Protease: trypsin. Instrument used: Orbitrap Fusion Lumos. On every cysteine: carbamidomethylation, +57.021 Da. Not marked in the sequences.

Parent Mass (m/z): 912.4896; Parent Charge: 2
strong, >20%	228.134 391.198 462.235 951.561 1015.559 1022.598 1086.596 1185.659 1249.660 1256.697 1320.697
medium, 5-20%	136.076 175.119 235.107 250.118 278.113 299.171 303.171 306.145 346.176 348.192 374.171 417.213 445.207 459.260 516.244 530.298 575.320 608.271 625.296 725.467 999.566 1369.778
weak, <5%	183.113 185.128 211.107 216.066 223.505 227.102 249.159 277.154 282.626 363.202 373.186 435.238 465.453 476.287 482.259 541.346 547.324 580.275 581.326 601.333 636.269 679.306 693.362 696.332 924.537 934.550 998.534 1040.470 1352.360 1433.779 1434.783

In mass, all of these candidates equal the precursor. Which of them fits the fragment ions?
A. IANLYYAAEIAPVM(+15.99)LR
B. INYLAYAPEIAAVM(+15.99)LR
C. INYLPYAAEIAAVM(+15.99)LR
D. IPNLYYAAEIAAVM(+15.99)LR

The answer is B, INYLAYAPEIAAVM(+15.99)LR. Number of matched b and y ions: 8 for A, 10 for B, 7 for C and 3 for D.

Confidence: confident, 99%
Explained peaks:
136.076 → Imm-Y
175.119 → y(1)
185.128 → internal LA
211.107 → b(2)-NH3
227.102 → internal PE
228.134 → b(2)
235.107 → internal AY
249.159 → internal YL-CO
250.118 → internal NY-CO
277.154 → internal YL
278.113 → internal NY
306.145 → internal AYA
348.192 → internal YLA
363.202 → a(3)
373.186 → b(3)-H2O
374.171 → b(3)-NH3
391.198 → b(3)
435.238 → y(3)
462.235 → internal NYLA
482.259 → internal PEIAA
541.346 → y(5)-CH4SO
547.324 → a(5)
575.320 → b(5)
581.326 → internal PEIAAV
725.467 → y(7)-CH4SO
951.561 → y(9)-CH4SO
998.534 → y(9)-NH3
1015.559 → y(9)
1022.598 → y(10)-CH4SO
1086.596 → y(10)
1185.659 → y(11)-CH4SO
1249.660 → y(11)
1256.697 → y(12)-CH4SO
1320.697 → y(12)
1369.778 → y(13)-CH4SO
1433.779 → y(13)
1434.783 → y(13) isotope